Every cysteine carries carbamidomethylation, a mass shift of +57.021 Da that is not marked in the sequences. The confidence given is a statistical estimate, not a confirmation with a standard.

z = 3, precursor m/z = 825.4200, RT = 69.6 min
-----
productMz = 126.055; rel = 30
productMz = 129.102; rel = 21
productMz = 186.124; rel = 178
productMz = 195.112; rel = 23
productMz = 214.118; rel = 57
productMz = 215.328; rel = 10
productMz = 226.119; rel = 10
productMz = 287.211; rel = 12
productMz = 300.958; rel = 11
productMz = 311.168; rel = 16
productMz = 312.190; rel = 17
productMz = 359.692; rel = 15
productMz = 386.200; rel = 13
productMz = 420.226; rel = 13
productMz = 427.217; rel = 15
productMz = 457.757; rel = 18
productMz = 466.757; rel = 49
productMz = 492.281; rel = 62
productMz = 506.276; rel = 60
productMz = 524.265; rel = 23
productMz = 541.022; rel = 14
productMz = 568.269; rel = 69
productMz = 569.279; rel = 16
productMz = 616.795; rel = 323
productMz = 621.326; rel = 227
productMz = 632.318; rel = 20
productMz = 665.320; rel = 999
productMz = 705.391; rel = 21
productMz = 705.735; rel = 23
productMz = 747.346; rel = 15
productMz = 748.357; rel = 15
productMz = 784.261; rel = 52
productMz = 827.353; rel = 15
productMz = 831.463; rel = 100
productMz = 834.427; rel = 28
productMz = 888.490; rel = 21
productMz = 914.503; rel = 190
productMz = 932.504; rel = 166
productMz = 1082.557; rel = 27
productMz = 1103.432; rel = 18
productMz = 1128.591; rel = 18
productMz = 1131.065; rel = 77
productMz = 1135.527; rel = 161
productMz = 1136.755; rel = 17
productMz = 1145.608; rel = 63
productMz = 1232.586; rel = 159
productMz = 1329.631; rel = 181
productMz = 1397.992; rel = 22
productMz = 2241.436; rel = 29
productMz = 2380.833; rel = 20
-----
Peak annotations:
y5: 632.318
y6: 747.346
y9: 1135.527
y9++: 568.269
y10: 1232.586
y10++: 616.795
y11: 1329.631
y11++: 665.320
y19++: 1082.557
y20++: 1131.065
b2: 214.118
b3: 311.168
b7: 705.391
b8: 834.427
b11: 1145.608
y1-H2O: 129.102
y3-H2O: 386.200
b11-NH3: 1128.591
a2: 186.124
internal PP: 195.112
internal PQ: 226.119
internal PLT: 312.190
internal PPPQ: 420.226
internal PSIE: 427.217
internal PPPSI: 492.281
internal PPPSIE: 621.326
Ranking:
1. NVPPPSIEPLTPPPQYDEVQEK (prob. 0.90)
Elemental formula: C112H172N26O37
Mass error: +0.2 ppm
Intensity explained: 75%
Bonds covered: 9 of 21
Taxon: Homo sapiens
Order not shown by the fragments: N1-V2, P4-I7, P9-T11, P14-Y16, E18-K22

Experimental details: Species of origin: Homo sapiens. Digestion was done with trypsin. Fragmentation mode: HCD.